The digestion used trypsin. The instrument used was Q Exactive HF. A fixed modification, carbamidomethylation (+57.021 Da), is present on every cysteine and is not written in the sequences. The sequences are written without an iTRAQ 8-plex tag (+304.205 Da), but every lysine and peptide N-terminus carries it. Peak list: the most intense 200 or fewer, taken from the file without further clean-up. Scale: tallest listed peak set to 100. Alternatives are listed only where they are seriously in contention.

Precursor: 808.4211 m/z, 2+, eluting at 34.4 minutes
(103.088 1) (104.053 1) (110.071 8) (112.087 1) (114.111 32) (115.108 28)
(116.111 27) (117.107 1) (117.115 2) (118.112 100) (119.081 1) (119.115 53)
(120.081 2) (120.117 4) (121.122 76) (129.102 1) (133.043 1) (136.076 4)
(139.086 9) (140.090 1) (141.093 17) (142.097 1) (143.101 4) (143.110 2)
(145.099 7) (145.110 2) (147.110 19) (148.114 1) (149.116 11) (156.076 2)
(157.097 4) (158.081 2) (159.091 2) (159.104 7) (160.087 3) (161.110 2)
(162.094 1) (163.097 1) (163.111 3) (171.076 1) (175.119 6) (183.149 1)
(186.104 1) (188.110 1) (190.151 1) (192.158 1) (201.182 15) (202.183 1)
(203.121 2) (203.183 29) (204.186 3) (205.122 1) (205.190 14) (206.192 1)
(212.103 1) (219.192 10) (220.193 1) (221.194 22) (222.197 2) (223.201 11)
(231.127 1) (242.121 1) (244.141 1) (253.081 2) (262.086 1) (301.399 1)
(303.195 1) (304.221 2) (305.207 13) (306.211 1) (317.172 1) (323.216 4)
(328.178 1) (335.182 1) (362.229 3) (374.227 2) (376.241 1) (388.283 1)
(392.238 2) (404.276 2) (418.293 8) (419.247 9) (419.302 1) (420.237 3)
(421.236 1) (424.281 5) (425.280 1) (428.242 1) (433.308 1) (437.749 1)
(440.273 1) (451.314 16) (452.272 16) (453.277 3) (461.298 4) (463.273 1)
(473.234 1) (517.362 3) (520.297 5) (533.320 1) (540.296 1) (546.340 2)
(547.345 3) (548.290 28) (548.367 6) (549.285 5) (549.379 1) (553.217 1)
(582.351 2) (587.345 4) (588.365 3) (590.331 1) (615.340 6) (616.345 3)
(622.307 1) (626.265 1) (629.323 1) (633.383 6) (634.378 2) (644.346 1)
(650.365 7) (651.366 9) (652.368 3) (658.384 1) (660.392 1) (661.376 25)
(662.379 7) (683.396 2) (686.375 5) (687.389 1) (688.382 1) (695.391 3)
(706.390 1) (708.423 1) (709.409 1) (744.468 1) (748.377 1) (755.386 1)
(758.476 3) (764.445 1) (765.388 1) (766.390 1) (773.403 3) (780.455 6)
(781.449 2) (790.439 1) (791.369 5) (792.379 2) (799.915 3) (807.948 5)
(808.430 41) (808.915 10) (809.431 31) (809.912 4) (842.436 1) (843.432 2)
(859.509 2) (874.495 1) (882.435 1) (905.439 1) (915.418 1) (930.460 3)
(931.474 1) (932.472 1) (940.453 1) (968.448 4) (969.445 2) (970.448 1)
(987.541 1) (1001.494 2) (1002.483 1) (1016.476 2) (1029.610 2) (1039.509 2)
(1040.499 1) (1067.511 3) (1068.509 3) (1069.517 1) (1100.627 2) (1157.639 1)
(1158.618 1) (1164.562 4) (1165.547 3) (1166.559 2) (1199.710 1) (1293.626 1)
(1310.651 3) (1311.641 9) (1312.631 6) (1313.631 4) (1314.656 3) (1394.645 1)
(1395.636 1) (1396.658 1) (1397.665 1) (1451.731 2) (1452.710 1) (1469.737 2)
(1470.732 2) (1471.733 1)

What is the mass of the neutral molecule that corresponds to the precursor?
By the relation M = (m/z − 1.00728) × 2, M is 1614.828 Da.

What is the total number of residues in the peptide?
The peptide is 8 residues long.

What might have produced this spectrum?
FYASCTMK (high, 99%)

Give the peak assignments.
m/z 104.053: imm M
m/z 114.111: reporter
m/z 115.108: reporter
m/z 116.111: reporter
m/z 117.107: reporter
m/z 117.115: reporter
m/z 118.112: reporter
m/z 119.115: reporter
m/z 120.117: reporter
m/z 121.122: reporter
m/z 133.043: imm C(cam)
m/z 136.076: imm Y
m/z 305.207: tag ion
m/z 306.211: tag ion isotope
m/z 424.281: a1
m/z 425.280: a1 isotope
m/z 451.314: y1
m/z 452.272: b1
m/z 453.277: b1 isotope
m/z 582.351: y2
m/z 587.345: a2
m/z 615.340: b2
m/z 616.345: b2 isotope
m/z 658.384: a3
m/z 683.396: y3
m/z 686.375: b3
m/z 755.386: b4-H2O
m/z 773.403: b4
m/z 799.915: precursor-NH3++
m/z 843.432: y4
m/z 915.418: b5-H2O
m/z 930.460: y5
m/z 1001.494: y6
m/z 1016.476: b6-H2O
m/z 1164.562: y7
Probably mixed in: LVLNDGIHK, charge 2, m/z 809.00; its peaks: b2 517.362, y4 758.476, b5 859.509, y6 987.541, b7 1029.610, y7 1100.627